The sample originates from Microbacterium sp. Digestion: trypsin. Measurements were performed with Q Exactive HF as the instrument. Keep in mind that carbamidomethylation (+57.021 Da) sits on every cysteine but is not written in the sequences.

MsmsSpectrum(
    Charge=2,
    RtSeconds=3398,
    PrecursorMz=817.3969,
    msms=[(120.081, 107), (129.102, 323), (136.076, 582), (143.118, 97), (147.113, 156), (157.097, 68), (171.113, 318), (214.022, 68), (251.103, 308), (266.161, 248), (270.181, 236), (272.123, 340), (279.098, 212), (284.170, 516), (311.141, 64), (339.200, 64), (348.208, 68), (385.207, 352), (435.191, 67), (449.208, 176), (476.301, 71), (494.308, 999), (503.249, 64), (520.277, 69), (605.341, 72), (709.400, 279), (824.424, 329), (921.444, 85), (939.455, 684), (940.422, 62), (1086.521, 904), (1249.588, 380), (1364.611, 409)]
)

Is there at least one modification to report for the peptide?
Modifications to report: none.

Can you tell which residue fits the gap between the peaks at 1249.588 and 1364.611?
Observed 115.023, residue mass 115.027, matched to aspartate (D).

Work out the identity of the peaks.
147.11 y_1, 284.17 y_2, 494.31 y_4, 709.40 y_6, 824.42 y_7, 939.46 y_8, 1086.52 y_9, 1249.59 y_10, 1364.61 y_11, 171.11 b_2, 270.18 b_3, 385.21 b_4, 129.10 y_1-H2O, 266.16 y_2-H2O, 476.30 y_4-H2O, 605.34 y_5-NH3, 921.44 y_8-H2O, 143.12 a_2, 157.10 internal-GV, 251.10 internal-DY-CO, 272.12 internal-GVD, 279.10 internal-DY, 311.14 internal-YF, 339.20 internal-QPL, 120.08 Imm-F, 136.08 Imm-Y

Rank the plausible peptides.
#1 LGVDYFDDSQPLHK | 99%

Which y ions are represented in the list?
y1, y2, y4, y6, y7, y8, y9, y10 and y11.

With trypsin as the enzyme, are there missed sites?
None.

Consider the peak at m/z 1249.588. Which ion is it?
Peak m/z 1249.588 -> y_10: the last 10 residues (YFDDSQPLHK), charge 1+.

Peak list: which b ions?
b2, b3 and b4.